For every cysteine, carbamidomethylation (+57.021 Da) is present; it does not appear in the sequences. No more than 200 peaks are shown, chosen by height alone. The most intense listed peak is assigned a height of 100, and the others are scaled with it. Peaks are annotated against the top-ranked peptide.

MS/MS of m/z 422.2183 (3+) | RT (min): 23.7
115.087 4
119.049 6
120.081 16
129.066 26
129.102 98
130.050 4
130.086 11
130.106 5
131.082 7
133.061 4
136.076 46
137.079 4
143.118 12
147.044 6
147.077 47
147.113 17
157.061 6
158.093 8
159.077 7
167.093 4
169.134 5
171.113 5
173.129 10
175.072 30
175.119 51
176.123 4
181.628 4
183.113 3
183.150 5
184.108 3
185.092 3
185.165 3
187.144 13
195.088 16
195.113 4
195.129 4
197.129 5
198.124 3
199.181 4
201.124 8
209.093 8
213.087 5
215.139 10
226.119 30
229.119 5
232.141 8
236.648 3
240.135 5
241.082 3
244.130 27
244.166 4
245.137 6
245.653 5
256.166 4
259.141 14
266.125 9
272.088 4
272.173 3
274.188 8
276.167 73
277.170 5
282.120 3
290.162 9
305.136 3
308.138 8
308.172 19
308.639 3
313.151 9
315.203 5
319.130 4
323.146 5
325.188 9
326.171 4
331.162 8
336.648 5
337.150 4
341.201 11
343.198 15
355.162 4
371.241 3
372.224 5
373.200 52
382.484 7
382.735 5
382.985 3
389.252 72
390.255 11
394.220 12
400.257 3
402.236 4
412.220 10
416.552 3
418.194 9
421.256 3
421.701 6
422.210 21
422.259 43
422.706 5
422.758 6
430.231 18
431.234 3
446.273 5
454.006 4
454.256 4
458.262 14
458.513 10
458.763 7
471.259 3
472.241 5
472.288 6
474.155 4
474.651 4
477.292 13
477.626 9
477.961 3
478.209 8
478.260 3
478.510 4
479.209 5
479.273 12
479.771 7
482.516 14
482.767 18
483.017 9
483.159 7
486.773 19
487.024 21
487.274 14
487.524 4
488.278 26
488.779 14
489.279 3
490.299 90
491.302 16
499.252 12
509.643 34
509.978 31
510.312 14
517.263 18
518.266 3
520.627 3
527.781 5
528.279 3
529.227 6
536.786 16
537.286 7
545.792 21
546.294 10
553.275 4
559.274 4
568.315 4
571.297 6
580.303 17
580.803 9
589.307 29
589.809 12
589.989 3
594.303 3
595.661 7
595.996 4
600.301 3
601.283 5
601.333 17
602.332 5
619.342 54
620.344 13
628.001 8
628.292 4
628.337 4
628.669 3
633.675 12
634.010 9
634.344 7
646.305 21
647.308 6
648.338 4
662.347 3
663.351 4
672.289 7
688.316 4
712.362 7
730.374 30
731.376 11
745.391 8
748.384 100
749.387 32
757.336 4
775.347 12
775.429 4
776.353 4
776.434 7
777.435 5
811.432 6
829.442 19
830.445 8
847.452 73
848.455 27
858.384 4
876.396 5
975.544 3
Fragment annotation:
175.119 → y1 +R
276.167 → y2 +T
389.252 → y3 +L
195.129 → y3²⁺
490.299 → y4 +T
245.653 → y4²⁺
619.342 → y5 +E
748.384 → y6 +E
847.452 → y7 +V
975.544 → y8 +K
488.278 → y8²⁺
545.792 → y9²⁺ +D
589.307 → y10²⁺ +S
175.072 → b2 +SS
418.194 → b4 +DK
517.263 → b5 +V
646.305 → b6 +E
775.347 → b7 +E
876.396 → b8 +T
158.093 → y1-NH3
259.141 → y2-NH3
371.241 → y3-H2O
372.224 → y3-NH3
472.288 → y4-H2O
236.648 → y4-H2O²⁺
601.333 → y5-H2O
730.374 → y6-H2O
829.442 → y7-H2O
479.273 → y8-H2O²⁺
536.786 → y9-H2O²⁺
580.303 → y10-H2O²⁺
157.061 → b2-H2O
272.088 → b3-H2O
499.252 → b5-H2O
628.292 → b6-H2O
757.336 → b7-H2O
858.384 → b8-H2O
147.077 → a2
187.144 → internal-TL-CO
197.129 → internal-TL-H2O
201.124 → internal-VE-CO
215.139 → internal-TL
229.119 → internal-VE
244.130 → internal-DK
313.151 → internal-SDK-H2O
331.162 → internal-SDK
343.198 → internal-DKV
430.231 → internal-SDKV
472.241 → internal-DKVE
176.123 → y1 13C
277.170 → y2 13C
390.255 → y3 13C
431.234 → internal-SDKV 13C
479.771 → y8-H2O²⁺ 13C
488.779 → y8²⁺ 13C
489.279 → y8²⁺ 13C2
491.302 → y4 13C
518.266 → b5 13C
537.286 → y9-H2O²⁺ 13C
546.294 → y9²⁺ 13C
580.803 → y10-H2O²⁺ 13C
589.809 → y10²⁺ 13C
602.332 → y5-H2O 13C
620.344 → y5 13C
647.308 → b6 13C
731.376 → y6-H2O 13C
749.387 → y6 13C
776.353 → b7 13C
830.445 → y7-H2O 13C
848.455 → y7 13C
Candidate sequences:
- SSDKVEETLTR (0.99)
Modifications: none | Molecular formula: C51H89N15O22 | Mass error: +1.9 ppm | Explained intensity: 52% | Bond coverage: 10 of 10 | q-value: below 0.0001 | Precursor neutral mass: 1263.633 Da

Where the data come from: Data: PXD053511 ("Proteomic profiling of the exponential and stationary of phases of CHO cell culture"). The sample is from Cricetulus griseus. Enzyme used for proteolysis: trypsin. Data were collected with HCD fragmentation on Orbitrap Eclipse.